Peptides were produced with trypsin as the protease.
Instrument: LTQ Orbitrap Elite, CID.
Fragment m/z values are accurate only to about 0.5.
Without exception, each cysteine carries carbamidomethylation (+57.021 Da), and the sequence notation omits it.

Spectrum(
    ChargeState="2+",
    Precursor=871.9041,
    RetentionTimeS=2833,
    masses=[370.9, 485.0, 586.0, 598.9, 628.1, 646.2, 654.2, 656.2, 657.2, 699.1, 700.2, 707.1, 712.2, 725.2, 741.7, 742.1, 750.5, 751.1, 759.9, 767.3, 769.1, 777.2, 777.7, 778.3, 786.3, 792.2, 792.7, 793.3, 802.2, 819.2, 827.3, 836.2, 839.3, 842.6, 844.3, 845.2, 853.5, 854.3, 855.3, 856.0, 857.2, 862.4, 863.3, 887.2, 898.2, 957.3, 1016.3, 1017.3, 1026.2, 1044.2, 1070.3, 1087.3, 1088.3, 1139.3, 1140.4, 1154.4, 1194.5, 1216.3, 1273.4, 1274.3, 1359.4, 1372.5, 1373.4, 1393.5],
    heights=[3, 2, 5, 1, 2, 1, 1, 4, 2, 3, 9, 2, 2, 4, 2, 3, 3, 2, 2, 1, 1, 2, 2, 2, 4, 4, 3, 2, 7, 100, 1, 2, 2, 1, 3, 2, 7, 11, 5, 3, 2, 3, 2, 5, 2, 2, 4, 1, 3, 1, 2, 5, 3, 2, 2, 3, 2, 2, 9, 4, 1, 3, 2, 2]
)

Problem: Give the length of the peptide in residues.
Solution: It contains 16 residues.

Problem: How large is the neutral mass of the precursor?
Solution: 1741.794 Da. Working: subtract the proton mass 1.00728 from the m/z, then multiply by 2.

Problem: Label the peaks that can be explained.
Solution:
  586.0 y5+
  699.1 y6+ +I
  786.3 y7+ +S
  887.2 y8+ +T
  1087.3 y10+ +AE
  1273.4 y12+ +GE
  1372.5 y13+ +V
  370.9 b3+ +IEQ
  656.2 b6+ +VGE
  957.3 b9+ +AET
  1393.5 b13+
  741.7 y14-H2O++
  1026.2 b10-H2O+
  1139.3 b11-H2O+
  1088.3 y10+ isotope
  1274.3 y12+ isotope
  1373.4 y13+ isotope

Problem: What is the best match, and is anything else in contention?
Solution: IEQVGEAETSIHVCGN
Assignment confidence: confident, 99%
Other possibilities: none

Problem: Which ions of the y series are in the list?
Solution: y5, y6, y7, y8, y10, y12 and y13.

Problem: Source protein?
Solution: Sugar ABC transporter ATP-binding protein (B5P46_31845, A0A4Q1TFQ6, Rhizobium leguminosarum), residues 247 to 262; number of other genes with the same peptide: 4.

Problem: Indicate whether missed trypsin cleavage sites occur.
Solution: No missed cleavages.

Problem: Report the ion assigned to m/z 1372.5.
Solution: m/z 1372.5 represents y13+, namely the last 13 residues (VGEAETSIHVCGN), charge 1+.